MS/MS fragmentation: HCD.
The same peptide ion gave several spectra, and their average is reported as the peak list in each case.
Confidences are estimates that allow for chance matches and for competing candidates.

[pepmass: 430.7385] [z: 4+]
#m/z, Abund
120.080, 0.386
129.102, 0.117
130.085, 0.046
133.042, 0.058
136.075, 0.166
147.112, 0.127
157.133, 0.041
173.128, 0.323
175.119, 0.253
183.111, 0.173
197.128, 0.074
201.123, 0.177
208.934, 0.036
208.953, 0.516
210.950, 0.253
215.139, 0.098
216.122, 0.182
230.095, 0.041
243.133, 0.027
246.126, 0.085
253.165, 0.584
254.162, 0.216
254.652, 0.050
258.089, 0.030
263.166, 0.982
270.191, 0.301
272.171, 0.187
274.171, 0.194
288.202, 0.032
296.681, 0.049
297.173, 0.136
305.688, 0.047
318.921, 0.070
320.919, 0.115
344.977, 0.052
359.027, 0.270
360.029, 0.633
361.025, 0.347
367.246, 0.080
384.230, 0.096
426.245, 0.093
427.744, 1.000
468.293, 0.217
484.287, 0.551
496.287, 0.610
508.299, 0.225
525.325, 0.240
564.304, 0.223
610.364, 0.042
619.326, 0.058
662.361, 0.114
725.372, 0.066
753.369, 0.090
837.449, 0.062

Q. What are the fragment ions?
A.
133.042 → imm. C(cam)
173.128 → int. IS-CO
175.119 → y1
183.111 → int. IS-H2O
201.123 → int. IS
215.139 → int. LE-CO
230.095 → int. PC(+57.02)-CO
243.133 → int. LE
253.165 → b2-NH3
254.162 → y2-H2O
254.652 → y4-NH3^2+
258.089 → int. PC(+57.02)
263.166 → y4^2+
270.191 → b2
272.171 → y2
297.173 → b5^2+
367.246 → b3
384.230 → y6^2+
427.744 → y7^2+
468.293 → a4
484.287 → y8^2+
496.287 → b4
508.299 → y4-NH3
525.325 → y4
564.304 → y9^2+
725.372 → a6
753.369 → b6
837.449 → y7-NH3

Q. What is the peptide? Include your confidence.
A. LRPEPC(+57.02)ISLEPRPR
Confidence: 99%

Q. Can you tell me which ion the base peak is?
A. m/z 427.744 is due to y7^2+, that is, the last 7 residues (SLEPRPR), charge 2+.

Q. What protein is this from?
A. Keratinocyte proline-rich protein (KPRP, Q5T749), residues 408 to 421.